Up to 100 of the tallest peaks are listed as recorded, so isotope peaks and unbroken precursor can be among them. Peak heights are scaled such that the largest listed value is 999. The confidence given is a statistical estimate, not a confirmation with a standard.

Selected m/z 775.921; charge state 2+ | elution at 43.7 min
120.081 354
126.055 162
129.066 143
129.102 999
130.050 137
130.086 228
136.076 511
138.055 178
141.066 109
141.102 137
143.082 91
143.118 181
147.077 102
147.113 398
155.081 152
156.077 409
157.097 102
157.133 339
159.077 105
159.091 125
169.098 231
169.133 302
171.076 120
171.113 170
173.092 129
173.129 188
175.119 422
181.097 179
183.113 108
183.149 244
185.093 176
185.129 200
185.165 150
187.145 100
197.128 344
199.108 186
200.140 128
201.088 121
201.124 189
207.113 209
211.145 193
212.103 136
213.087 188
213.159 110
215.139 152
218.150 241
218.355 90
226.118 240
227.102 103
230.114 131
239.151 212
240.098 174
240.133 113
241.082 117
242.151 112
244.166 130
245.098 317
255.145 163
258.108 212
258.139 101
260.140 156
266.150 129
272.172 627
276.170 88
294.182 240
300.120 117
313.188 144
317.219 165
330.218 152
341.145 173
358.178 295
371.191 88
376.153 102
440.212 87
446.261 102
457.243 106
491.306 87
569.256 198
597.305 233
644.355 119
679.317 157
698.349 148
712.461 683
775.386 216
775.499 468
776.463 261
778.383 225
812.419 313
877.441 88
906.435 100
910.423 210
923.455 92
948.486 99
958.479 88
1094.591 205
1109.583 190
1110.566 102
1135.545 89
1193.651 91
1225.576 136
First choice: M[+15.9949]PLVGGHEGAGIVVAK
Probability: 0.90
Modifications: oxidation on M1 | Molecular formula: C68H115N19O20S | Bond coverage: 7 of 15 | Neutral mass: 1549.827 Da
Matched peaks: 129.102 -> y1-H2O, 130.086 -> y1-NH3, 147.113 -> y1, 181.097 -> b2-CH4SO, 200.140 -> y2-H2O, 201.124 -> y2-NH3, 218.150 -> y2, 245.098 -> b2, 294.182 -> b3-CH4SO, 317.219 -> y3, 358.178 -> b3, 457.243 -> b4, 1094.591 -> y12, 1135.545 -> b12, 1193.651 -> y13

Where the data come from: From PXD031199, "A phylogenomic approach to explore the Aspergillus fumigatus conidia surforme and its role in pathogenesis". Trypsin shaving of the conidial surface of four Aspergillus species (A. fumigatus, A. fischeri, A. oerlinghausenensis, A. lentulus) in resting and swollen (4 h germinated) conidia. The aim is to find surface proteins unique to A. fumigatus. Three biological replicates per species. Recorded for this sample: material: conidial surface peptides (trypsin shaving); medium: potato dextrose agar. Enzyme: trypsin. Tandem mass spectra were obtained on Q Exactive HF.